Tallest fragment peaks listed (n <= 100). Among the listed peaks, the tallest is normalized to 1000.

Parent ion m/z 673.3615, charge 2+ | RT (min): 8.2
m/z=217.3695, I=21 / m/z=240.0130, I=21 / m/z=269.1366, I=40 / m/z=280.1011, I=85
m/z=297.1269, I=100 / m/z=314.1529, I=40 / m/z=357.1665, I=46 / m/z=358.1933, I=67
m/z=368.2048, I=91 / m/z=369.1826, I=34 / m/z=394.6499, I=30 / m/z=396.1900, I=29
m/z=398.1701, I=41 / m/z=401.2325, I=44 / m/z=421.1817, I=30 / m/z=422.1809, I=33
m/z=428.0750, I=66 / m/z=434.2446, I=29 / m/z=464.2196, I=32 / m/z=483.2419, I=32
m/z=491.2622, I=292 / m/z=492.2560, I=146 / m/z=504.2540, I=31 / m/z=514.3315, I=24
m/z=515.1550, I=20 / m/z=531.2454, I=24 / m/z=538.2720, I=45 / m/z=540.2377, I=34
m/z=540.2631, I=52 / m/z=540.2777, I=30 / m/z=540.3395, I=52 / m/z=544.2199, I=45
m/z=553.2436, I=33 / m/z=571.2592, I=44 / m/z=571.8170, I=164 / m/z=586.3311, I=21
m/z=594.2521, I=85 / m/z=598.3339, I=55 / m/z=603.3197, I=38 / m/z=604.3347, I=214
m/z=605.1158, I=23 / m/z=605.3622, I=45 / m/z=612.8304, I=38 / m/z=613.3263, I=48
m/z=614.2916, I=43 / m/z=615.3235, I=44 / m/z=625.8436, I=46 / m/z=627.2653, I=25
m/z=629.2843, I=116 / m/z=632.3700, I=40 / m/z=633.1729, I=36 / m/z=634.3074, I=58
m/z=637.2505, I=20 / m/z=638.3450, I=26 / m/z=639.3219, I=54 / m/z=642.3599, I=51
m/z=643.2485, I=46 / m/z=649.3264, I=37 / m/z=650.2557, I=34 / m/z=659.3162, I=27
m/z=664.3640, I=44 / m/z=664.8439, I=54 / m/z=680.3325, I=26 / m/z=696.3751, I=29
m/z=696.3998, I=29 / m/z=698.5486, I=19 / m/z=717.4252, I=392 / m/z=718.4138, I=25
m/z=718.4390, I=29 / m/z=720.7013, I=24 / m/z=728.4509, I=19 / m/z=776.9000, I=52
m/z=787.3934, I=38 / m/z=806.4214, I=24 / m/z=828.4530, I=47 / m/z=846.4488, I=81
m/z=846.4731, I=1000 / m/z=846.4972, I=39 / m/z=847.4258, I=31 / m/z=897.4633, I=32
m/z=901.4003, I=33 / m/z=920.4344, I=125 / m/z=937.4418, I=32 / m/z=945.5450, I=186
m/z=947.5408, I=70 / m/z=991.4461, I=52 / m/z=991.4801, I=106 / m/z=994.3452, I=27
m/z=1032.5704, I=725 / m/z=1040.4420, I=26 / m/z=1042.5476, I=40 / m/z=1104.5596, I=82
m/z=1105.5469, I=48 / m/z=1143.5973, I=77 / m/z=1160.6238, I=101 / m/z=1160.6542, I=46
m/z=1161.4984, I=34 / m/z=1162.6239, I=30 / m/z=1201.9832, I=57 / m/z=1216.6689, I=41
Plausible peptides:
1. NAQSVEILGGTTR | very strong
Modifications: none
Matched intensity: 48%
Cleavages seen: 7 of 12
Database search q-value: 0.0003
Source protein: HSP70 (HSP110c, Q56DP0)
Residues: 364-376
Protein's organism: Plasmodium berghei
Measured neutral mass: 1344.708 Da
Order taken from the database: N1-A2, G9-R13
Assignments:
491.2622	y5
604.3347	y6
717.4252	y7
846.4731	y8
945.5450	y9
1032.5704	y10
1160.6238	y11
629.2843	b6
586.3311	y6-H2O
828.4530	y8-H2O
1143.5973	y11-NH3
571.8170	y11-H2O^2+
664.3640	prec-H2O^2+
664.8439	prec-NH3^2+

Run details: The protein sample was treated with trypsin for digestion.